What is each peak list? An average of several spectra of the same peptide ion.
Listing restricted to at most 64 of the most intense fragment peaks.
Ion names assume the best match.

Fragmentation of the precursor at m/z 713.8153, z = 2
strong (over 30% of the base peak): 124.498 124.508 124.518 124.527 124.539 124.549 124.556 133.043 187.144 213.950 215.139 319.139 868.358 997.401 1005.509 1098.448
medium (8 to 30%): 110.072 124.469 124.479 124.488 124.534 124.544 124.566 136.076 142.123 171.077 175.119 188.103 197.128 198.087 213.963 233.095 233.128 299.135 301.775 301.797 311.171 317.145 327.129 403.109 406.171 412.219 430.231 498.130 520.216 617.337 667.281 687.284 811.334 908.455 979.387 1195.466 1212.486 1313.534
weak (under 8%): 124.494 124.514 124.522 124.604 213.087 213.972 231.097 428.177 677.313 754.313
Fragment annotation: 319.139: y2; 406.171: y3; 520.216: y4; 667.281: y5; 754.313: y6; 811.334: y7; 868.358: y8; 997.401: y9; 1098.448: y10; 1212.486: y11; 1313.534: y12; 215.139: b2; 430.231: b4; 979.387: y9-H2O; 1195.466: y11-NH3; 197.128: b2-H2O; 311.171: b3-H2O; 412.219: b4-H2O; 187.144: a2; 213.087: TE-H2O internal; 231.097: TE internal; 299.135: TNT-H2O internal; 317.145: TNT internal; 110.072: immonium H; 136.076: immonium Y
Putative peptide: ITNTEGGSFNSHY
Posterior probability: 99%
Chemical formula: C61H87N17O23 | Monoisotopic mass: 1425.6161 Da | Bond coverage: 11 of 12 | Protein: Metalloprotease PmbA (pmbA, P0AFK0) | Taxon: Escherichia coli | Stretches of unproven order: H12-Y13

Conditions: The sample comes from Escherichia coli. Fragmentation was carried out by HCD.